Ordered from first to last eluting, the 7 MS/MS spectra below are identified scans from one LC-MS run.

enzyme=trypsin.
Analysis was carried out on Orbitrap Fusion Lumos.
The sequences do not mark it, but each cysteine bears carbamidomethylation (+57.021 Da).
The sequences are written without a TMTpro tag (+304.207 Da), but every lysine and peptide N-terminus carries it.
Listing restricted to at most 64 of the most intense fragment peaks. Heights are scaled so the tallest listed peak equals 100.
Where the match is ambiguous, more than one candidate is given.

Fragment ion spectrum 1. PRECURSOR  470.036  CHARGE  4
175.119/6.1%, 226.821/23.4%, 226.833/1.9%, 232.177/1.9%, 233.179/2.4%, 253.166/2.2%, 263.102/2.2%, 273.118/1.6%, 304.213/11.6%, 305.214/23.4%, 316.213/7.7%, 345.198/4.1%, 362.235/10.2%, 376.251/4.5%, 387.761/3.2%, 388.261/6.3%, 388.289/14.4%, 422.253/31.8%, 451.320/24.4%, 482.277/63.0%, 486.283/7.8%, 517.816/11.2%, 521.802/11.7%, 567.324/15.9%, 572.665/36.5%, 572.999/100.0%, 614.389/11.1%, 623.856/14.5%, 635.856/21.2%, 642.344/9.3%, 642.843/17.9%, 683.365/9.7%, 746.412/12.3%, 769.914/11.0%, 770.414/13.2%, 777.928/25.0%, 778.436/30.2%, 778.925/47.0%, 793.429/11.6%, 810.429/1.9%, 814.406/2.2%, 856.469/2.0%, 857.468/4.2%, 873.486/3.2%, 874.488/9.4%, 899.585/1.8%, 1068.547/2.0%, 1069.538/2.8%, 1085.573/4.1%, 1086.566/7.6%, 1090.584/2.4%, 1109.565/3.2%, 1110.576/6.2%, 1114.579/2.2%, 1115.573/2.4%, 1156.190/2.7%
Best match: GIRPDQALDRK [99%]
Modifications: only the fixed ones
Calculated mass: 1876.1140 Da
Matched intensity: 26%
Order taken from the database: I2-R3, P4-D5, L8-D9
What each peak is:
ion	m/z
y2 2+	304.213
intact tag	305.214
b3 2+	316.213
b1	362.235
b5 2+	422.253
y1	451.320
b6 2+	486.283
y6 2+	517.816
b7 2+	521.802
b3-NH3	614.389
y8 2+	623.856
b9 2+	635.856

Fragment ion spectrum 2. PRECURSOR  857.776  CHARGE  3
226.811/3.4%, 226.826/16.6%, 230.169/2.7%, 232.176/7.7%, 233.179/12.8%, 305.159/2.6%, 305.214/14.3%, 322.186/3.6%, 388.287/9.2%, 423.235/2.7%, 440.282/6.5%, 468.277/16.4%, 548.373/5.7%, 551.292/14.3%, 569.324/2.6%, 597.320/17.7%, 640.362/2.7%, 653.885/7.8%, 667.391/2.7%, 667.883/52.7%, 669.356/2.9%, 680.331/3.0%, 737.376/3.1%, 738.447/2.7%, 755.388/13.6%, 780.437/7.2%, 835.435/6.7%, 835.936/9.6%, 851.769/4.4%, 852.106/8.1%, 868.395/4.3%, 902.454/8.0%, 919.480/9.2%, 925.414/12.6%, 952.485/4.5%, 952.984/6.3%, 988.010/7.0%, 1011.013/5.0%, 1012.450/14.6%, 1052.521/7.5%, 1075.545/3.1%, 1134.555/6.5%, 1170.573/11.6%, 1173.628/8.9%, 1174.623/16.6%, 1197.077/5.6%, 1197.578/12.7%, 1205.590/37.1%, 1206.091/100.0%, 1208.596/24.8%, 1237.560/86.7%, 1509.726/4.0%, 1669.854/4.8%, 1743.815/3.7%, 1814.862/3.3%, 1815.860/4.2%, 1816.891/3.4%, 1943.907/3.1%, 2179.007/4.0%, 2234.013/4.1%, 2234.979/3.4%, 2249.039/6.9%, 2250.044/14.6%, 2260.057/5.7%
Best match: YEASFKPQSGGMEQTFR [99%]
Modifications: only the fixed ones
Calculated mass: 2570.3085 Da
Matched intensity: 49%
Order taken from the database: P7-Q8, G11-M12, F16-R17
What each peak is:
ion	m/z
y2-NH3	305.159
intact tag	305.214
y2	322.186
y3	423.235
a1	440.282
b1	468.277
y4	551.292
a2	569.324
b2	597.320
a3	640.362
b6 2+	667.883
y5	680.331
b4-H2O	737.376
int. ASFK	738.447
b4	755.388
b8 2+	780.437
y12 2+	835.435
y12 2+ isotope	835.936
prec-H2O 3+	851.769
prec-NH3 3+	852.106
y7	868.395
b5	902.454
y8	925.414
y14 2+	952.485
y14 2+ isotope	952.984
y15 2+	988.010
b13 2+	1011.013
y9	1012.450
y16 2+	1052.521
y11	1237.560
y12	1669.854

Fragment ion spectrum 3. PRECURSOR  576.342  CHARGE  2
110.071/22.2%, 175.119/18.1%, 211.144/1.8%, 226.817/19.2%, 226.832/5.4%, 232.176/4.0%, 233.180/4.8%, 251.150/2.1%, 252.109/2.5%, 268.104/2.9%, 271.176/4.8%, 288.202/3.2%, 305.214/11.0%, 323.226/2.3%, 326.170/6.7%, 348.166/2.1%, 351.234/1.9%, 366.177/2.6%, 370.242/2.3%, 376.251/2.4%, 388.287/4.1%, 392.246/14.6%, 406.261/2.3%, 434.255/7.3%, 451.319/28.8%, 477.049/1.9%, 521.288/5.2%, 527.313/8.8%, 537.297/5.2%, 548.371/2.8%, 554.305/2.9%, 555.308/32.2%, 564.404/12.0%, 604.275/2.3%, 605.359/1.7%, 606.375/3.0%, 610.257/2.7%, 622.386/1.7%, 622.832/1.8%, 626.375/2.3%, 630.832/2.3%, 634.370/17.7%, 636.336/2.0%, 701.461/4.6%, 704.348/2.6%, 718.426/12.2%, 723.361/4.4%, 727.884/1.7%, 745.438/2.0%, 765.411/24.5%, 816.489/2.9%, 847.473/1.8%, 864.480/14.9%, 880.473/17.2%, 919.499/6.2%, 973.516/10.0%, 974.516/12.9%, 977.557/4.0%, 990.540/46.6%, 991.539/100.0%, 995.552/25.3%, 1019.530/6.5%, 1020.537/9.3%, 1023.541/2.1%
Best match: ESLMVLR [90%]; or ESLMVIR [5%]
Modifications: only the fixed ones
Calculated mass: 1150.6705 Da
Matched intensity: 22%
Order taken from the database: none
What each peak is (first sequence):
ion	m/z
y1	175.119
y2-NH3	271.176
y2	288.202
intact tag	305.214
y3-NH3	370.242
a1	406.261
b1	434.255
b2	521.288
a3	606.375
b3	634.370
y6	718.426
b4	765.411
b5	864.480
b6	977.557

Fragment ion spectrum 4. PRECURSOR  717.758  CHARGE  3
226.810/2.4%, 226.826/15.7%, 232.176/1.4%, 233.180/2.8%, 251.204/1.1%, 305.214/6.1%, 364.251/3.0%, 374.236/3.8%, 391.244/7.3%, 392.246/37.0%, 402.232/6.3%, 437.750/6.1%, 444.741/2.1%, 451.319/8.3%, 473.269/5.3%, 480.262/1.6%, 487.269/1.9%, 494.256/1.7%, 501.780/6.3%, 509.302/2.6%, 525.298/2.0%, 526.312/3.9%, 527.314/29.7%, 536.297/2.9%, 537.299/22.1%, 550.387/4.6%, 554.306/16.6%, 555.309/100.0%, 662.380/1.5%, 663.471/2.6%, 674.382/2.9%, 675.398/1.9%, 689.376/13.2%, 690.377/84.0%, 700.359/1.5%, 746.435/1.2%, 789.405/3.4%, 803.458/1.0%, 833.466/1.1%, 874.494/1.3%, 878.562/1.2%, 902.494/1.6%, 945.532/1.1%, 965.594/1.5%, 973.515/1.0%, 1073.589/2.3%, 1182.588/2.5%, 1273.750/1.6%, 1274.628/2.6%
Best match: AAIDAGAAGAISGSAIVK [90%]
Modifications: only the fixed ones
Calculated mass: 2150.2556 Da
Matched intensity: 8%
Order taken from the database: A1-D4, G9-A10, G13-A15
What each peak is:
ion	m/z
intact tag	305.214
y1	451.319
y2	550.387
y3	663.471
b4	675.398
b5	746.435
b6	803.458
b7	874.494
y6	878.562
b8	945.532
y7	965.594
b10	1073.589

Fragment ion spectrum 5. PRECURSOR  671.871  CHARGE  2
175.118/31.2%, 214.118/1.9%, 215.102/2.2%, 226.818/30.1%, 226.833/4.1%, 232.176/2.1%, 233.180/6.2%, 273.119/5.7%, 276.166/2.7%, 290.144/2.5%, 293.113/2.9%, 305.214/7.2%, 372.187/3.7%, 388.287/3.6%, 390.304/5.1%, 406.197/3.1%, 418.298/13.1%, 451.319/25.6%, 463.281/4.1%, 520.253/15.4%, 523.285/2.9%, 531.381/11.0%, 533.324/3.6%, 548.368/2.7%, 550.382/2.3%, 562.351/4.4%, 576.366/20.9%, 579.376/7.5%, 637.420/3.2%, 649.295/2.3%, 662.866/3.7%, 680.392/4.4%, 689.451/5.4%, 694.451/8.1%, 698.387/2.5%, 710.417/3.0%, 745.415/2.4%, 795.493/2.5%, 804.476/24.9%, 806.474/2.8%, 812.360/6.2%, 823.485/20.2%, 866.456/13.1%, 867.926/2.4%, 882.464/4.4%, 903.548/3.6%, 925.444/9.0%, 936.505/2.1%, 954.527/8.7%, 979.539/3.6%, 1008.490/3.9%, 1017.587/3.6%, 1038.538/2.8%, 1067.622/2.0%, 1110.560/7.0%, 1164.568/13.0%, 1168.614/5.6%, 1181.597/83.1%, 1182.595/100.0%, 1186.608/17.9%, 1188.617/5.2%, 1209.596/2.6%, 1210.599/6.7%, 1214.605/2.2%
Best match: LLYEMVDR [99%]
Modifications: only the fixed ones
Calculated mass: 1341.7287 Da
Matched intensity: 25%
Order taken from the database: none
What each peak is:
ion	m/z
y1	175.118
y2-NH3	273.119
y2	290.144
intact tag	305.214
y3-NH3	372.187
a1	390.304
int. LYE	406.197
b1	418.298
y4	520.253
b2	531.381
y5	649.295
prec-H2O 2+	662.866
a4	795.493
y6	812.360
b4	823.485
y7	925.444
b5	954.527
b7	1168.614

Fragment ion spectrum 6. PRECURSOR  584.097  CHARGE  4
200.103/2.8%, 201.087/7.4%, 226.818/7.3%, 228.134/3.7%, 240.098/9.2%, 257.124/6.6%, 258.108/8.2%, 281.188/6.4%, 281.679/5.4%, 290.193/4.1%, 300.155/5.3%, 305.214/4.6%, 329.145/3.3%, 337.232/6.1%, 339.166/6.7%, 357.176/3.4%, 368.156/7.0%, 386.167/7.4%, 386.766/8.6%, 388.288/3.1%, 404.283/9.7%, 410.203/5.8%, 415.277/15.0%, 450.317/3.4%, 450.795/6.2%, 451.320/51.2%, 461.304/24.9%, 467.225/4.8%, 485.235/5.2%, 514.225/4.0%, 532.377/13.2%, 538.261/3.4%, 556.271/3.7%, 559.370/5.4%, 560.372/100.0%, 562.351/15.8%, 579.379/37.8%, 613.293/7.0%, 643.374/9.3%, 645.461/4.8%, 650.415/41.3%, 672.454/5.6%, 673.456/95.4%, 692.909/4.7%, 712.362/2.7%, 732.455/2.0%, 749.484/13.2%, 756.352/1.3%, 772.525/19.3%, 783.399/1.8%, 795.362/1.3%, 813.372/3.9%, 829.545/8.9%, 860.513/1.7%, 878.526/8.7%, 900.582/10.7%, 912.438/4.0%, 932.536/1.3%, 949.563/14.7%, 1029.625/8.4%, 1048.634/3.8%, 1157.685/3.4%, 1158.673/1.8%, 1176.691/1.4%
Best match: VGVIVGAEQQVAEVAQK [99%]
Modifications: only the fixed ones
Calculated mass: 2332.3611 Da
Matched intensity: 81%
Order taken from the database: none
What each peak is:
ion	m/z
int. AQ	200.103
int. AE	201.087
int. QV	228.134
int. EQ-H2O	240.098
int. QQ	257.124
int. EQ	258.108
y2-NH3 2+	281.679
y2 2+	290.193
int. VAE	300.155
intact tag	305.214
int. AEQ	329.145
int. VGAE	357.176
int. EQQ-H2O	368.156
int. EQQ	386.167
b1	404.283
y1	451.320
b2	461.304
int. EQQV	485.235
a3	532.377
b3	560.372
y2-NH3	562.351
y2	579.379
a4	645.461
y3	650.415
b4	673.456
y4-NH3	732.455
y4	749.484
b5	772.525
b6	829.545
y5-H2O	860.513
y5	878.526
b7	900.582
y6-NH3	932.536
y6	949.563
b8	1029.625
y7	1048.634
b9	1157.685
y8-H2O	1158.673
y8	1176.691

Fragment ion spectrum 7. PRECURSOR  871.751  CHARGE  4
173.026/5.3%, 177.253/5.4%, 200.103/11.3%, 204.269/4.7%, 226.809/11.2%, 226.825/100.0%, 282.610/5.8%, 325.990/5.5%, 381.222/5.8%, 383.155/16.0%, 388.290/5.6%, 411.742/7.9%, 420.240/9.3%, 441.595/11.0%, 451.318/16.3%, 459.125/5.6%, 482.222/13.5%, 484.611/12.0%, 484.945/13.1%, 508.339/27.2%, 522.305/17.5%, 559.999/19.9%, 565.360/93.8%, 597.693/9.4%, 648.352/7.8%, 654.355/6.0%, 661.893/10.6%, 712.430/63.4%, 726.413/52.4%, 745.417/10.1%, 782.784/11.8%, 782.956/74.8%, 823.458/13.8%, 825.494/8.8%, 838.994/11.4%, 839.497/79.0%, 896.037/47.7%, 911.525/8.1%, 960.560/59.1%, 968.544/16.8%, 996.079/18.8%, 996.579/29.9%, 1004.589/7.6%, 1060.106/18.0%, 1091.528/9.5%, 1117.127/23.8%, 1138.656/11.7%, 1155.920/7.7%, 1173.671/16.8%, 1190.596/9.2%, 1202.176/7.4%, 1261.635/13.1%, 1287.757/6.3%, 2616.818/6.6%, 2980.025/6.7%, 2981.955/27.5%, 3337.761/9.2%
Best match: DVELEKELLIEAQNLGLGAQFGGK [99%]
Modifications: only the fixed ones
Calculated mass: 3482.9806 Da
Matched intensity: 63%
Order taken from the database: V2-E3, L4-K6, A19-Q20
What each peak is:
ion	m/z
int. AQ	200.103
b1	420.240
y1	451.318
y2	508.339
y3	565.360
b3	648.352
b6 2+	661.893
y4	712.430
b7 2+	726.413
b8 2+	782.956
y5-NH3	823.458
b9 2+	839.497
b10 2+	896.037
y6	911.525
b11 2+	960.560
y7	968.544
b12 2+	996.079
b12 2+ isotope	996.579
b13 2+	1060.106
b14 2+	1117.127
y9	1138.656
b15 2+	1173.671
b16 2+	1202.176